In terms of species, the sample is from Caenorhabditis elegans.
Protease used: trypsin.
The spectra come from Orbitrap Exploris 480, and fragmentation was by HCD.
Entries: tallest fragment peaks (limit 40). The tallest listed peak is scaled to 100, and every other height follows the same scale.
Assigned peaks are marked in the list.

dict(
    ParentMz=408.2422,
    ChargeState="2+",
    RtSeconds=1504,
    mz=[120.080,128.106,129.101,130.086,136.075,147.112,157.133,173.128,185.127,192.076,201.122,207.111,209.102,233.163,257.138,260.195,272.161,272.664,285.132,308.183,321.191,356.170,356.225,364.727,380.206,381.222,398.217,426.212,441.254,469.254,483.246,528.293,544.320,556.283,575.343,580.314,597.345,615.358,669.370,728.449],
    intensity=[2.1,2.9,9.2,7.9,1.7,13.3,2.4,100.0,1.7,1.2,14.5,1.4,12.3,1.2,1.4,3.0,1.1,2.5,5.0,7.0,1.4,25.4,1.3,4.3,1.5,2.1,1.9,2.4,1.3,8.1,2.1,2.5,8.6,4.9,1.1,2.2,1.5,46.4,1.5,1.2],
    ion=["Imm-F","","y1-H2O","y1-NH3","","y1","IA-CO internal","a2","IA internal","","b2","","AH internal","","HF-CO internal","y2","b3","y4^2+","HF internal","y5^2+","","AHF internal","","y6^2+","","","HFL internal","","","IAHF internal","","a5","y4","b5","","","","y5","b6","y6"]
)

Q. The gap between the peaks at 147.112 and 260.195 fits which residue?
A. The spacing comes out at 113.083. That corresponds to leucine or isoleucine (L/I), residue mass 113.084.

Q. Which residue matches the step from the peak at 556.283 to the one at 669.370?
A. The residue mass of leucine or isoleucine (L/I) is 113.084, which matches the gap of 113.087.

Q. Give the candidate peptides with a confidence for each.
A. SIAHFLK (prob. 99%)

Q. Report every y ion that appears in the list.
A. y1, y2, y4, y5 and y6.

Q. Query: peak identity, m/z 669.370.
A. Ion: b6. m/z: 669.370. Corresponds to the first 6 residues (SIAHFL), charge 1+.

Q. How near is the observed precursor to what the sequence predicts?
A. Error in ppm: -0.3 (calculated m/z 408.2423).